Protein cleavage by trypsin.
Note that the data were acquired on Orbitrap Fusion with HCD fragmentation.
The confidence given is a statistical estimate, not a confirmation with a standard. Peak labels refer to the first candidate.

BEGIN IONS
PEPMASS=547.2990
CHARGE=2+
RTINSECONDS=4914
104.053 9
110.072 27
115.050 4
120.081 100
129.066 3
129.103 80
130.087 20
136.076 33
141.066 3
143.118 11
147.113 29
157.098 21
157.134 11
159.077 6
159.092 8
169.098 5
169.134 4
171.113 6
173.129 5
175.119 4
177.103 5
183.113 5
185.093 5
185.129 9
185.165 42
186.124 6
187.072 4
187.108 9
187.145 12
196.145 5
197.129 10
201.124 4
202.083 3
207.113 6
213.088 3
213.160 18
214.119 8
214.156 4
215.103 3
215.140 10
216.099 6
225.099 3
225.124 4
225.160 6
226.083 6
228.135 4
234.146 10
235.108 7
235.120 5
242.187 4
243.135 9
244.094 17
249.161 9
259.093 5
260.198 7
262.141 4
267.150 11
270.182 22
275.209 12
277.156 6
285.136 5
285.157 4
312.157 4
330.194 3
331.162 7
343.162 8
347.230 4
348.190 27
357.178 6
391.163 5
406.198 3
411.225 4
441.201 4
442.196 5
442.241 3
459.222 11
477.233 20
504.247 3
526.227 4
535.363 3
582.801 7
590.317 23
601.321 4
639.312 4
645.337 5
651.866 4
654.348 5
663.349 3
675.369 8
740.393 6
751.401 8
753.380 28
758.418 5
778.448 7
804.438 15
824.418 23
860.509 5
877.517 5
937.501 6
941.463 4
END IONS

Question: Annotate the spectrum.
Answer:
129.103 a2+
136.076 imm. Y
147.113 y1+
753.380 y6+
348.190 y3+
824.418 y7+
590.317 y5+
270.182 b3+
157.098 b2+
130.087 y1-NH3+
477.233 y4+
459.222 y4-H2O+
234.146 y2+
331.162 y3-NH3+
937.501 y8+
357.178 int. LEN
242.187 a3+
406.198 int. YLE

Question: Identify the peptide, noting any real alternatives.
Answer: GVLAYLENSK
Match confidence: 0.99

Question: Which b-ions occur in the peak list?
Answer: b2 and b3.

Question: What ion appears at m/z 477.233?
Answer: The identity of the m/z 477.233 peak is y4+: the last 4 residues (ENSK), charge 1+.

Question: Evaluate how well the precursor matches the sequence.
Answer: The m/z should be 547.2980 in theory, so the error is +1.8 ppm.

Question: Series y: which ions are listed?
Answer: y1, y2, y3, y4, y5, y6, y7 and y8.